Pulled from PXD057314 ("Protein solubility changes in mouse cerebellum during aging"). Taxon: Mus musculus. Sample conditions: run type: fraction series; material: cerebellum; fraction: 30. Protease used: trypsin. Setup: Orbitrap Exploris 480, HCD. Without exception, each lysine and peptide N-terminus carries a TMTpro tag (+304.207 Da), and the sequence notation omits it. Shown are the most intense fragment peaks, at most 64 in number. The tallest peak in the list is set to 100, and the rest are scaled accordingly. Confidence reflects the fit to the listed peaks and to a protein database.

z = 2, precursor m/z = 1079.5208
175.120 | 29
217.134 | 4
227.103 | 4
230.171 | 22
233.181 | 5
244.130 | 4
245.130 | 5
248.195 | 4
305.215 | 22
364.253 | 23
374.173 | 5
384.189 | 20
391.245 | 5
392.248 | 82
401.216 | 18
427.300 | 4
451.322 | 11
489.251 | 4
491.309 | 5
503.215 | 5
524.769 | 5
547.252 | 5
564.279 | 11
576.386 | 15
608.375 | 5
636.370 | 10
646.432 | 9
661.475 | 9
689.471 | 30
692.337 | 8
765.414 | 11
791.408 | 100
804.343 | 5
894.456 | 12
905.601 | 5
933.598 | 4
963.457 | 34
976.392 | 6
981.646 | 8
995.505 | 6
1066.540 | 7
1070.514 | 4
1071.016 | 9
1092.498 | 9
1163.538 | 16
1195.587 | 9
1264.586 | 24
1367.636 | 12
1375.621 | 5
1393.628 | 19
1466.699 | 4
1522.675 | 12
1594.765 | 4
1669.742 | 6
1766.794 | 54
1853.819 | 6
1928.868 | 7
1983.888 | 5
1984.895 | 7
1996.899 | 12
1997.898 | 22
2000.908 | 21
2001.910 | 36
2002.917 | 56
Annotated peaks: 175.120 (y1) | 401.216 (y3) | 564.279 (y4) | 692.337 (y5) | 791.408 (y6) | 963.457 (y8) | 1092.498 (y9) | 1163.538 (y10) | 1264.586 (y11) | 1393.628 (y12) | 1522.675 (y13) | 1669.742 (y14) | 1766.794 (y15) | 392.248 (b1) | 636.370 (b3) | 765.414 (b4) | 894.456 (b5) | 995.505 (b6) | 1066.540 (b7) | 1195.587 (b8) | 1367.636 (b10) | 1466.699 (b11) | 1594.765 (b12) | 384.189 (y3-NH3) | 547.252 (y4-NH3) | 1375.621 (y12-H2O) | 364.253 (a1) | 608.375 (a3) | 1070.514 (precursor-H2O^2+) | 1071.016 (precursor-NH3^2+) | 217.134 (internal PF-CO) | 227.103 (internal PE) | 245.130 (internal PF) | 374.173 (internal PFE) | 503.215 (internal PFEE) | 305.215 (cleaved tag)
Top hit: SPFEETAEGDVQYPER
Certainty: almost certain
Chemical formula: C88[13C]7H141N21[15N]2O34
Calculated monoisotopic mass: 2157.0187 Da
Precursor mass error: +3.9 ppm
Explained intensity: 65%